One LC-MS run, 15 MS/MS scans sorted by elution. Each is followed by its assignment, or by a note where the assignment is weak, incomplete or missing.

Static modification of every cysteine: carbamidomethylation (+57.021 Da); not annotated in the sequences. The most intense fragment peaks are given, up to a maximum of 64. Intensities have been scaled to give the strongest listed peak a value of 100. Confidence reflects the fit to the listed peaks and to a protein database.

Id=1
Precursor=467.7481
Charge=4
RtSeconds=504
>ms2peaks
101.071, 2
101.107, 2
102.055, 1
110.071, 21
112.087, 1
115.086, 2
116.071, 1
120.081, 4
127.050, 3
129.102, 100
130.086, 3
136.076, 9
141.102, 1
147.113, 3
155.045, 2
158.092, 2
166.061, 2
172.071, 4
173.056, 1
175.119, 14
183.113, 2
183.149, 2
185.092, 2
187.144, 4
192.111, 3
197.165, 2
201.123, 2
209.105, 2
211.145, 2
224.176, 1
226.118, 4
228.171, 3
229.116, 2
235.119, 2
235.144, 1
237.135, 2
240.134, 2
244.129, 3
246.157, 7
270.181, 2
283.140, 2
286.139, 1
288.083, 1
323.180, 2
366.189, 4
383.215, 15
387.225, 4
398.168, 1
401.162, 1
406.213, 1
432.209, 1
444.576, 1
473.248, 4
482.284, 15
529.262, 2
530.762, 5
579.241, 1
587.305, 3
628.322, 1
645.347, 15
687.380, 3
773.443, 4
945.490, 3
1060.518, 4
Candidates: none found

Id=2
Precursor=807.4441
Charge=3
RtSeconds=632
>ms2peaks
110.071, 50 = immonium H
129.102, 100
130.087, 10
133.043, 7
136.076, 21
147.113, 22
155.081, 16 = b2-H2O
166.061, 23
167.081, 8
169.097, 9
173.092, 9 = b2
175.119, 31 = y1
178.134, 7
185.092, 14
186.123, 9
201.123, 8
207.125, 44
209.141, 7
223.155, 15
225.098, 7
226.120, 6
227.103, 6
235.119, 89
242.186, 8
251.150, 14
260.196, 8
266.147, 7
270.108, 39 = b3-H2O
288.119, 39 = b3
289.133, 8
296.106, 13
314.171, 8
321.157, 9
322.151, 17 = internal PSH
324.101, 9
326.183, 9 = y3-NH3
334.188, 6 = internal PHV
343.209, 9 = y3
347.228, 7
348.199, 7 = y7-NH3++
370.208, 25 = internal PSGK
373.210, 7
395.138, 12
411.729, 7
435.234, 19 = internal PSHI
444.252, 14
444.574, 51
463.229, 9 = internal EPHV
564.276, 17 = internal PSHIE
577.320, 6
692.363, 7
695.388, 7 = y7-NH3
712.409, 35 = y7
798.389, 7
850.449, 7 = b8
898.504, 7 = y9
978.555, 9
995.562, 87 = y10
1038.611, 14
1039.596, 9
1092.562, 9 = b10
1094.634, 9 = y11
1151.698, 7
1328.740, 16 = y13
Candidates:
1. ATDLKPSHIEPHVPSVPSGKPAR (confidence 90%)
Modifications: none; Mass error: +5.5 ppm

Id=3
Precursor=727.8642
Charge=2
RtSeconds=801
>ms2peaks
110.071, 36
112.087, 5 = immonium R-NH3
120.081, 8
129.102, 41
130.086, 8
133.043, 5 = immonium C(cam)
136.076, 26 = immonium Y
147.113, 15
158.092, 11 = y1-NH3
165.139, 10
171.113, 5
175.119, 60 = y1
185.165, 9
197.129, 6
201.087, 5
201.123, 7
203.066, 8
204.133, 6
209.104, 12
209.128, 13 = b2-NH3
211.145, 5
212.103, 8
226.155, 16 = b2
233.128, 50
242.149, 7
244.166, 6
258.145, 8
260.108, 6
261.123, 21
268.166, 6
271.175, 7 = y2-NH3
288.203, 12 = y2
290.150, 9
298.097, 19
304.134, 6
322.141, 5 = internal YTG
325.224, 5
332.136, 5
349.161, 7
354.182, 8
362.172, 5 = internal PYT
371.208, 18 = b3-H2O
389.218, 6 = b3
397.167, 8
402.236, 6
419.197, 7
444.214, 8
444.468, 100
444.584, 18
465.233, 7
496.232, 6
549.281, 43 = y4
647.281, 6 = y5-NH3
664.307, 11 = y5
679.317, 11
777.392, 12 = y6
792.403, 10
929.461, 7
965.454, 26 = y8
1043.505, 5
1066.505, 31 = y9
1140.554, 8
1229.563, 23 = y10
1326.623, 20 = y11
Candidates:
1. KPYTGMIDCTIR (confidence 99%)
Modifications: only the fixed ones; Mass error: +5.6 ppm

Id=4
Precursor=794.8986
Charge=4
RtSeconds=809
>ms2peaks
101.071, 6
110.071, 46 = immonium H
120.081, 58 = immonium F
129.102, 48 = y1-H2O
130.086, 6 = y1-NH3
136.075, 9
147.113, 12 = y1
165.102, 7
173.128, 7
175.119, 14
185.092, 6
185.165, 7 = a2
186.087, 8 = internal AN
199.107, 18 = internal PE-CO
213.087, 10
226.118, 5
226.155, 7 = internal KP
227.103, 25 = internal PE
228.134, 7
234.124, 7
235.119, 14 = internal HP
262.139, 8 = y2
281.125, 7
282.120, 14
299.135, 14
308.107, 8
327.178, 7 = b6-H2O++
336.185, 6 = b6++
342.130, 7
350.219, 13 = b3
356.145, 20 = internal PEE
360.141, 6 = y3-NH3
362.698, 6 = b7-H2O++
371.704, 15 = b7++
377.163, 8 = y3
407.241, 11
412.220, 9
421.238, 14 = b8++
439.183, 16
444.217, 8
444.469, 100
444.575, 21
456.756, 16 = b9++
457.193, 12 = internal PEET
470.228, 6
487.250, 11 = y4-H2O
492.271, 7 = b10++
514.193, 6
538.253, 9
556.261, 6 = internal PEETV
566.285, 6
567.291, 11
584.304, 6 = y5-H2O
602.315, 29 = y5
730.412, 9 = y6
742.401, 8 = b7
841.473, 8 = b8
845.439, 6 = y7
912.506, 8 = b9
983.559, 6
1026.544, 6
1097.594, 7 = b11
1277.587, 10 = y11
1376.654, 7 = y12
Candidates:
1. LVHPHSAVAANFPEETVVSETDDKPKDDK with an M+1 precursor (confidence 85%)
2. LVHPHSAVAAN[+0.9840]FPEETVVSETDDKPKDDK (confidence 15%)
A deamidated peptide is hard to tell from a heavier isotope of the unmodified one.
Modifications: none

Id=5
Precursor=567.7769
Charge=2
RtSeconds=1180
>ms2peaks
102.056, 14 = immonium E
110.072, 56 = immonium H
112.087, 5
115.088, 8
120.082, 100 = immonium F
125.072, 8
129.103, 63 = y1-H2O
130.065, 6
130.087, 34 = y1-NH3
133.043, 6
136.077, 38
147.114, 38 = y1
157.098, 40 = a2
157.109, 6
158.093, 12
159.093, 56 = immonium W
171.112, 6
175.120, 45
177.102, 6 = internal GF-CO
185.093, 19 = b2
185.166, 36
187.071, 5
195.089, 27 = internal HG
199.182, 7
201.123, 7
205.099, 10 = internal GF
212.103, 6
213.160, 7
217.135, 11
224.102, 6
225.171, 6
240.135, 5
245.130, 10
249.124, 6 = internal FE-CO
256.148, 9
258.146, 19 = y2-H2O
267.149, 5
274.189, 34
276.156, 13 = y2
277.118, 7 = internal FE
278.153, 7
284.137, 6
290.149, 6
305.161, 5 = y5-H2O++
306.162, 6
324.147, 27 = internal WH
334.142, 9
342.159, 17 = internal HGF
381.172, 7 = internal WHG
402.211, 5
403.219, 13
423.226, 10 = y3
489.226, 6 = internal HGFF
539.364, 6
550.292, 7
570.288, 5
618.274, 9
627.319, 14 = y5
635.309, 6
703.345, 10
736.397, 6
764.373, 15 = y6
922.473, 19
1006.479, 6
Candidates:
1. SPWHGFFEK (confidence 99%)
Modifications: none; Mass error: +8.6 ppm

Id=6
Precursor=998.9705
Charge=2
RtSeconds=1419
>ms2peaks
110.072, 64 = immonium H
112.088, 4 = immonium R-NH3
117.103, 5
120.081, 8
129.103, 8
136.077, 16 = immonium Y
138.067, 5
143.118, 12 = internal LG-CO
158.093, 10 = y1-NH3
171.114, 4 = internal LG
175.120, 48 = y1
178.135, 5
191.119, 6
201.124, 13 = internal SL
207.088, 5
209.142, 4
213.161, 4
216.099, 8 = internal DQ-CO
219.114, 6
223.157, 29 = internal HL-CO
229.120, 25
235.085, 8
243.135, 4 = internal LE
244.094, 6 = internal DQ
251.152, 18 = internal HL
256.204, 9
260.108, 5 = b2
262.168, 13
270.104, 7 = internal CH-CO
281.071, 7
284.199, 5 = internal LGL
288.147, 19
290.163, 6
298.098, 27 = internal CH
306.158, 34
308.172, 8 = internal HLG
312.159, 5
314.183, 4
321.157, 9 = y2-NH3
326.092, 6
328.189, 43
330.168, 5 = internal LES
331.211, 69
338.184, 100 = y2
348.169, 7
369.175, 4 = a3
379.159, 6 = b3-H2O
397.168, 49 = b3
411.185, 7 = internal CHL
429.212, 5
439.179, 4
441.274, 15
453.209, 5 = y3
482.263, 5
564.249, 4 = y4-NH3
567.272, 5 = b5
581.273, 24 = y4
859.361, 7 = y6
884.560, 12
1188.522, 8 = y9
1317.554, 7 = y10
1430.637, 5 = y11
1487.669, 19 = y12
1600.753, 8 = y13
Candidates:
1. VCHLGLESLEYDQDYR (confidence 99%)
Modifications: only the fixed ones; Mass error: +13.4 ppm

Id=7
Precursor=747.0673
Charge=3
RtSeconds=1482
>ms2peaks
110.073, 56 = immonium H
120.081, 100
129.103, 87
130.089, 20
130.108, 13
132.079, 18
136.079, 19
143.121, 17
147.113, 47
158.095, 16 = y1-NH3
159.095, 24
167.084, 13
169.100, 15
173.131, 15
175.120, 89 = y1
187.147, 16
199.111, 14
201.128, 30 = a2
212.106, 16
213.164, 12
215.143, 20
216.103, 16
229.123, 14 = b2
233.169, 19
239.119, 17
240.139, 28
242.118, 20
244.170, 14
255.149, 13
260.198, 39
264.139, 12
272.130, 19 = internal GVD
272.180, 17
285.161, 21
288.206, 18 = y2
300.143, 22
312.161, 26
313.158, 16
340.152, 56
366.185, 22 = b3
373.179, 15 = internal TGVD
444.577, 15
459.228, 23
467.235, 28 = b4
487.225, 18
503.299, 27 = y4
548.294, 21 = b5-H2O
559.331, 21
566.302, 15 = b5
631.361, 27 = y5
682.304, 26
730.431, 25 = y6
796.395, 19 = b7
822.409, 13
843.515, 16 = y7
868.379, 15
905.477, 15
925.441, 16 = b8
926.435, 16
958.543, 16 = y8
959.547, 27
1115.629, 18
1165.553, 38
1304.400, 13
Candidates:
1. VEHTVTEEVTGVDLVQSQIR (confidence 99%)
Modifications: none; Mass error: +13.8 ppm

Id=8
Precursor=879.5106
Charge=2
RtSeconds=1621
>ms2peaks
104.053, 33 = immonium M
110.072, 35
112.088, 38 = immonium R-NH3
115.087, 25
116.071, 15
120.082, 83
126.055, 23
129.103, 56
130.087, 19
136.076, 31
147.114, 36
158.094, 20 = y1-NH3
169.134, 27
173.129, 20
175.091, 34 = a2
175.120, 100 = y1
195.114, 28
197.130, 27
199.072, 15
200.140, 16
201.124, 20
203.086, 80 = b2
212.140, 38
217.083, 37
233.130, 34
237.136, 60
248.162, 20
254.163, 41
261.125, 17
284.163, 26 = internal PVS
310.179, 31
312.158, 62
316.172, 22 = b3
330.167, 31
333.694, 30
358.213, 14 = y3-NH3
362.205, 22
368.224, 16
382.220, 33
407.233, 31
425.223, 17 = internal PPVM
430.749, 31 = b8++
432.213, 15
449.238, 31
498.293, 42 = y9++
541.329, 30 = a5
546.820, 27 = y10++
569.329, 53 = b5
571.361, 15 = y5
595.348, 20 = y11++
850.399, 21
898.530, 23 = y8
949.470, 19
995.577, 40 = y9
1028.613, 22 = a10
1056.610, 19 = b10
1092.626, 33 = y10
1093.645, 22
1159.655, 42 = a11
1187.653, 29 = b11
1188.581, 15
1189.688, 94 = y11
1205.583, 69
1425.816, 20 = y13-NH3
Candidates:
1. MALPRPPPPVMPVSLR (confidence 99%)
Modifications: none; Mass error: +12.6 ppm

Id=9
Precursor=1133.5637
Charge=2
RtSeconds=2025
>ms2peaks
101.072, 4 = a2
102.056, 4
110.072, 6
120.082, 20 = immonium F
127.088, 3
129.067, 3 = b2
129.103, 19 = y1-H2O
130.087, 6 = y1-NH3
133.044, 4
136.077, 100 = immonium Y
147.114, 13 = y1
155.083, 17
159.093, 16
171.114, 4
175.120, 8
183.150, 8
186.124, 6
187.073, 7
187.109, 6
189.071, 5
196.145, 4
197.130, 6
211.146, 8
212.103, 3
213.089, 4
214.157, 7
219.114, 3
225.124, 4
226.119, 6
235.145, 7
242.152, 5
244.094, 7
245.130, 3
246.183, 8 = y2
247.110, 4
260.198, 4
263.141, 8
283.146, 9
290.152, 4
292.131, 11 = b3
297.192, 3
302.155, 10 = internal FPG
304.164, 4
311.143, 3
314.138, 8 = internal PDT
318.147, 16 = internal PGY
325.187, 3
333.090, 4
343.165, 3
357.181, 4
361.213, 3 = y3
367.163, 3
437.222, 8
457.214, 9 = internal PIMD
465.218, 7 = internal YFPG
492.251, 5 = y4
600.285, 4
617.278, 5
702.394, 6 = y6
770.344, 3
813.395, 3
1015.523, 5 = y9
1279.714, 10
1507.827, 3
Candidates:
1. GAYFPGYFYGKPDTPIMDVK (confidence 85%)
2. something else (confidence 15%)
Modifications: none; Mass error: +13.8 ppm

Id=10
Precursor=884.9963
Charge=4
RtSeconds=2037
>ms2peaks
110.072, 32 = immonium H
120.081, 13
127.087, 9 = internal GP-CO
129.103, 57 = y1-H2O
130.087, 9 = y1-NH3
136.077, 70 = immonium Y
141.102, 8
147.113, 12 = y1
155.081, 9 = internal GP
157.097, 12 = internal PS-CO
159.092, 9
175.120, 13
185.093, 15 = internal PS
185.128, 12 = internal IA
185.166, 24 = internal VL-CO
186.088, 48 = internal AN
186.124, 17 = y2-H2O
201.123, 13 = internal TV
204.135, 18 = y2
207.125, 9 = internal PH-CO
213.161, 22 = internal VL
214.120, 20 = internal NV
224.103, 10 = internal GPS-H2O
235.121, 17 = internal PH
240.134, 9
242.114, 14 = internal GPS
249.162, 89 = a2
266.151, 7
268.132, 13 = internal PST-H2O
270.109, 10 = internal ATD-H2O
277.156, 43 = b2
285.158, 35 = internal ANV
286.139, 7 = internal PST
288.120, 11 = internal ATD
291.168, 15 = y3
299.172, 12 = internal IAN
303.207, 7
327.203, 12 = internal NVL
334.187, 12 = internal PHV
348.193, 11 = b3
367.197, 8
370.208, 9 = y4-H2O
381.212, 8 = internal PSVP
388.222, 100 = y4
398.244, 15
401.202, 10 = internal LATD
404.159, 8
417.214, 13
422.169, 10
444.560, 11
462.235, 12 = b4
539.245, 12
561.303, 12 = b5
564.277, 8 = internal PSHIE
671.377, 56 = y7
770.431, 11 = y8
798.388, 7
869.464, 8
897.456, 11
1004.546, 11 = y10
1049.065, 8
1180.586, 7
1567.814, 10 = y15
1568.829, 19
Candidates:
1. YIANVLVNGPSTVLATDLKPSHIEPHVPSVPSGK (confidence 90%)
Modifications: none; Mass error: +14.8 ppm

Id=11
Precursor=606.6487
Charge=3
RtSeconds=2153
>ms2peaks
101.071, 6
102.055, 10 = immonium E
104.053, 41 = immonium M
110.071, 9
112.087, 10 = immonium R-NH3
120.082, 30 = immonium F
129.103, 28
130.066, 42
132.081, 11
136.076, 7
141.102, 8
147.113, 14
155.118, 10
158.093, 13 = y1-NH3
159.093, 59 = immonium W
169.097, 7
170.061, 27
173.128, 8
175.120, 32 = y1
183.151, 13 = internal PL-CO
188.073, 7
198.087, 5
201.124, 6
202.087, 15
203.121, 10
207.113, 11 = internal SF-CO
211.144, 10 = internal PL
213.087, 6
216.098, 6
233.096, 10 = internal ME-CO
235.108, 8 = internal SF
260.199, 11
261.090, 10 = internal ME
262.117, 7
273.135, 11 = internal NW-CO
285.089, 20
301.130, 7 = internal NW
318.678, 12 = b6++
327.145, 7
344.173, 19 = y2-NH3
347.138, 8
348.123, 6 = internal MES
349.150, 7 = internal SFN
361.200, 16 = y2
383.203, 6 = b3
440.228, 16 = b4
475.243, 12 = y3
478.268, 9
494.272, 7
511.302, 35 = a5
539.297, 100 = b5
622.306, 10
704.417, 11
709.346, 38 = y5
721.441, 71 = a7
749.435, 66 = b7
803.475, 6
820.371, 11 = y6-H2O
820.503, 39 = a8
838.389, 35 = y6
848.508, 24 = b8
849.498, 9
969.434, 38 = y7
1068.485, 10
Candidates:
1. RPEGVPLVMESFNWR with an M+1 precursor (confidence 99%)
Modifications: none

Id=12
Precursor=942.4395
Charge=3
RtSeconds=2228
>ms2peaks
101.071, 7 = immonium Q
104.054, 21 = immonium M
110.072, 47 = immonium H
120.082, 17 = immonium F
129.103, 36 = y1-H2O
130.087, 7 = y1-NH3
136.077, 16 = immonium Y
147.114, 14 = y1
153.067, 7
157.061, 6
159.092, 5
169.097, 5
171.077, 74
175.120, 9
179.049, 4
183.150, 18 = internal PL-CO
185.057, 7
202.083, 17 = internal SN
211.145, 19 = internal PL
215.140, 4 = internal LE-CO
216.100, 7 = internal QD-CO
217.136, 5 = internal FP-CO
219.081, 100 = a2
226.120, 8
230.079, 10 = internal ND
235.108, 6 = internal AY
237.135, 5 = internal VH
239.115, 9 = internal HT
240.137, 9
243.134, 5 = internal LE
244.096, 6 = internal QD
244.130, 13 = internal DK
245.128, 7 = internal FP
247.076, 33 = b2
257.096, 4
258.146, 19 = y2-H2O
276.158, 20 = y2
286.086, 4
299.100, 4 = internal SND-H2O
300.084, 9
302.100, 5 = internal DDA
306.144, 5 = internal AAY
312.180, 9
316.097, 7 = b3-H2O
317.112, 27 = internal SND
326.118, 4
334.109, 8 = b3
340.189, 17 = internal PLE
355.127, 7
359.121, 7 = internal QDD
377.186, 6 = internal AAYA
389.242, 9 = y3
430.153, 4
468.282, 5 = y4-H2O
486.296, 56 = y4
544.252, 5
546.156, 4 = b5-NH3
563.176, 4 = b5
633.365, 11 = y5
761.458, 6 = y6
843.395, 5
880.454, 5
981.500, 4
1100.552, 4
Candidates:
1. DMSNDMQDDAVHTAAYALDKFPLEK (confidence 90%)
Modifications: none; Mass error: +10.0 ppm

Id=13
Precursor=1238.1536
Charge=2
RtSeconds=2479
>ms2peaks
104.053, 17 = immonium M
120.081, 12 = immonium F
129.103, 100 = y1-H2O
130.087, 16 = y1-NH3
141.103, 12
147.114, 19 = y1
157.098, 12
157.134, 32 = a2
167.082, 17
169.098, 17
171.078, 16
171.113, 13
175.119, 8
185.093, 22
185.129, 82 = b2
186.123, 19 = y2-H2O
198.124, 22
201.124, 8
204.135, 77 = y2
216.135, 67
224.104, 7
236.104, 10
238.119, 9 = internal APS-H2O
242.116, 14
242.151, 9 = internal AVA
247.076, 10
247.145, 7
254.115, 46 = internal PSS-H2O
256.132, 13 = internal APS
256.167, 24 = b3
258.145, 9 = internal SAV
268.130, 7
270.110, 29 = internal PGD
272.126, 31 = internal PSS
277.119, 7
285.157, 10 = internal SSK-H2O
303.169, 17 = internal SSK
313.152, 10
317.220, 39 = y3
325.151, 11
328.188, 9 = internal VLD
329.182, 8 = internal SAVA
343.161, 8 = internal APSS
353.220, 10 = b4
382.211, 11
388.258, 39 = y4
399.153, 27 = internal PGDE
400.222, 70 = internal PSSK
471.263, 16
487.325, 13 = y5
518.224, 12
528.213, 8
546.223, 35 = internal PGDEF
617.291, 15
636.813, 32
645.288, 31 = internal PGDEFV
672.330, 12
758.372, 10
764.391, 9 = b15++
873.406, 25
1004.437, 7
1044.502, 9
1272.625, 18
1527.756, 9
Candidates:
1. LAAPSSKPGDEFVLDMATSAVALGK (confidence 90%)
Modifications: none; Mass error: +8.1 ppm

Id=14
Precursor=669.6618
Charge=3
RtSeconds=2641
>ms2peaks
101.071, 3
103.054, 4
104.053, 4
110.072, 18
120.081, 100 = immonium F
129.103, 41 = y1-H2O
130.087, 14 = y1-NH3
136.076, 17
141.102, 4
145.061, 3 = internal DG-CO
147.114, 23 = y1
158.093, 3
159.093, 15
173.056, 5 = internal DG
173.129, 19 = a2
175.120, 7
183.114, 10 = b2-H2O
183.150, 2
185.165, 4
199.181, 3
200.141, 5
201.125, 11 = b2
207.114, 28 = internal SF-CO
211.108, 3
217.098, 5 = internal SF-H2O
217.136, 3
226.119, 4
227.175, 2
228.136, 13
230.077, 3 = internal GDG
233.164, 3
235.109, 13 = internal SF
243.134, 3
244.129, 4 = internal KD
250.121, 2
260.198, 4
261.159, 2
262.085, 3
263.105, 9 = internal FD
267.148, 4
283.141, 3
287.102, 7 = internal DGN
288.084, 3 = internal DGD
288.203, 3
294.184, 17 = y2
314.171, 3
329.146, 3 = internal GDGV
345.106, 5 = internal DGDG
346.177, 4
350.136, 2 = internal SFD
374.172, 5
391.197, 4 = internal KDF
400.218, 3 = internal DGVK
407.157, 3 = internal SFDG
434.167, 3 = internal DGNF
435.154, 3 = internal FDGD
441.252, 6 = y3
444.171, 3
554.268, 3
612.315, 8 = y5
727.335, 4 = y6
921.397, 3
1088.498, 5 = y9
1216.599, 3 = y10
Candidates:
1. ISFDGDGVKDFVDGNFFK (confidence 90%)
Modifications: none; Mass error: +10.7 ppm

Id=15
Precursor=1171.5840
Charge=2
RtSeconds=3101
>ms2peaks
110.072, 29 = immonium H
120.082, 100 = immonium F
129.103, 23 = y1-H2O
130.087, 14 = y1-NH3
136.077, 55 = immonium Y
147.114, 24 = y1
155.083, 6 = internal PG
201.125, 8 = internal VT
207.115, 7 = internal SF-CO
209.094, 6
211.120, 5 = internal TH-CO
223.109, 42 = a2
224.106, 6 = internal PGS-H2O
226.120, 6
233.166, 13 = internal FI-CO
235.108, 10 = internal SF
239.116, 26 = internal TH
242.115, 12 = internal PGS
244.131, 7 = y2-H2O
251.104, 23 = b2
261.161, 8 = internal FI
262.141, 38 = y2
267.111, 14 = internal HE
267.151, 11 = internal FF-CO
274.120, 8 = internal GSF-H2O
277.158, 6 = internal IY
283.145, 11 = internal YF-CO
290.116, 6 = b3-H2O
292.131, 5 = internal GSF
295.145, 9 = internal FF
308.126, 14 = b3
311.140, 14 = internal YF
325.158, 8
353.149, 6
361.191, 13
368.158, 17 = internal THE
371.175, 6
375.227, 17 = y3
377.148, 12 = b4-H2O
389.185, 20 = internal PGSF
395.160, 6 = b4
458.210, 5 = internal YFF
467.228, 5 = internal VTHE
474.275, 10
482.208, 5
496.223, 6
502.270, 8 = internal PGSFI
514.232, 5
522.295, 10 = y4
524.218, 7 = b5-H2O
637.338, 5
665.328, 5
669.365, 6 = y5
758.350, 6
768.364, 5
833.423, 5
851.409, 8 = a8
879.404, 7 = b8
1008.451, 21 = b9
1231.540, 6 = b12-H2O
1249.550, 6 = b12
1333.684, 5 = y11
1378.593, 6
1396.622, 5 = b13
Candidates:
1. SYGSFVTHEPGSFIYFFLDK with an M+1 precursor (confidence 99%)
Modifications: none

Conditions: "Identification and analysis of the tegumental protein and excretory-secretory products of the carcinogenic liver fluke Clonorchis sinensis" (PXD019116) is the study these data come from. Species in the dataset: Rattus norvegicus and Clonorchis sinensis. Proteome characterisation of adult Clonorchis sinensis liver flukes, a carcinogenic parasite, to find excretory-secretory products, tegument proteins and outer surface proteins. Three fractions were each analysed once: 6-h culture supernatant, sequentially extracted tegument, and surface-biotinylated proteins purified by streptavidin. Recorded for this sample: time: adult stage. The sample was digested using trypsin. The peptides were measured on LTQ Orbitrap Elite.